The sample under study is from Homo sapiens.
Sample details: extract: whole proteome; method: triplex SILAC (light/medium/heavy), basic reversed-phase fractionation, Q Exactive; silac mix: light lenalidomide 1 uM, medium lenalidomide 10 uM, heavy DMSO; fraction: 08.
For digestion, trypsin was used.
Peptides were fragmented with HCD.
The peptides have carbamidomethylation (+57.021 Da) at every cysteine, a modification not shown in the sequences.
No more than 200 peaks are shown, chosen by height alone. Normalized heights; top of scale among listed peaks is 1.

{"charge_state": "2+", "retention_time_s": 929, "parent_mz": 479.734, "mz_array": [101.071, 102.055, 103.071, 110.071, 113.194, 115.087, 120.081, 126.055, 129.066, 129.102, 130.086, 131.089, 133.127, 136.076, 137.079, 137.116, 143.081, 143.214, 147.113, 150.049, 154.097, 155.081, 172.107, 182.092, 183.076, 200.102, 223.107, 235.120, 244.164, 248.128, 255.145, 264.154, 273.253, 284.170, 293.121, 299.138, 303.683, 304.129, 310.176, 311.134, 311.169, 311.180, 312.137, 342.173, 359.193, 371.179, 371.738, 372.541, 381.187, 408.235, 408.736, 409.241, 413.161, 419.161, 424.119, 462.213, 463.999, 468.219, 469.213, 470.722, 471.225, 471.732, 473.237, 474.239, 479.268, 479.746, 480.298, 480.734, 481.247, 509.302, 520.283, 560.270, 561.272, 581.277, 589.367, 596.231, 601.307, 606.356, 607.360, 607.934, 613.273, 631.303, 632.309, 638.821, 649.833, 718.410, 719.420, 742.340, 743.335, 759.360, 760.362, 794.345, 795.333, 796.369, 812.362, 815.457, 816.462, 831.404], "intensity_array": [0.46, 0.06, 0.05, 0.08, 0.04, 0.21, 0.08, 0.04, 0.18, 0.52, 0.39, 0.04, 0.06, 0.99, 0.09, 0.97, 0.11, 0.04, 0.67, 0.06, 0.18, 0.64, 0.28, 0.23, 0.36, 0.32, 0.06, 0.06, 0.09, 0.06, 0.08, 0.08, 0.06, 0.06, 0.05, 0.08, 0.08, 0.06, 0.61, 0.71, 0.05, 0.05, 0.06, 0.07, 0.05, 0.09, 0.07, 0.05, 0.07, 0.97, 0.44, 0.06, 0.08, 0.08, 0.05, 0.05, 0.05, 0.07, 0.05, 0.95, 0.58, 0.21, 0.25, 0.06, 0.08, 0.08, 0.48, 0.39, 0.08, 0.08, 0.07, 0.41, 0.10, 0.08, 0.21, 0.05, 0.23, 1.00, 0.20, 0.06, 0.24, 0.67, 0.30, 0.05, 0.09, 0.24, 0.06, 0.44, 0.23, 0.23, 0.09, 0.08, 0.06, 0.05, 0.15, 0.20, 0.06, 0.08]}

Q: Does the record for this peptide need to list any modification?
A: No, nothing to report.

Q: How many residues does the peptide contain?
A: 8 residues.

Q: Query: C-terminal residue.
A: Lysine, written K.

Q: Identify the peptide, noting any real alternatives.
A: QAQASYYK
Match confidence: confident

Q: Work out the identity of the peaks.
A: 101.071 [a1]; 129.102 [y1-H2O]; 130.086 [y1-NH3]; 131.089 [y1-NH3 13C]; 136.076 [Y immonium]; 137.079 [Y immonium 13C]; 147.113 [y1]; 172.107 [a2]; 182.092 [b2-H2O]; 183.076 [b2-NH3]; 200.102 [b2]; 310.176 [y2]; 311.134 [b3-NH3]; 311.180 [y2 13C]; 312.137 [b3-NH3 13C]; 371.179 [y6-H2O 2+]; 381.187 [b4-H2O]; 468.219 [b5-H2O]; 469.213 [b5-NH3]; 470.722 [prec-H2O 2+]; 471.225 [prec-H2O 2+ 13C]; 473.237 [y3]; 474.239 [y3 13C]; 560.270 [y4]; 561.272 [y4 13C]; 631.303 [y5]; 632.309 [y5 13C]; 742.340 [y6-NH3]; 759.360 [y6]; 760.362 [y6 13C]; 794.345 [b7-H2O]; 795.333 [b7-NH3]; 812.362 [b7]

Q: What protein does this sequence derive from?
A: Telomerase-binding protein EST1A (SMG6, Q86US8), residues 493 to 500.

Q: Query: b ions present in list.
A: b2 and b7.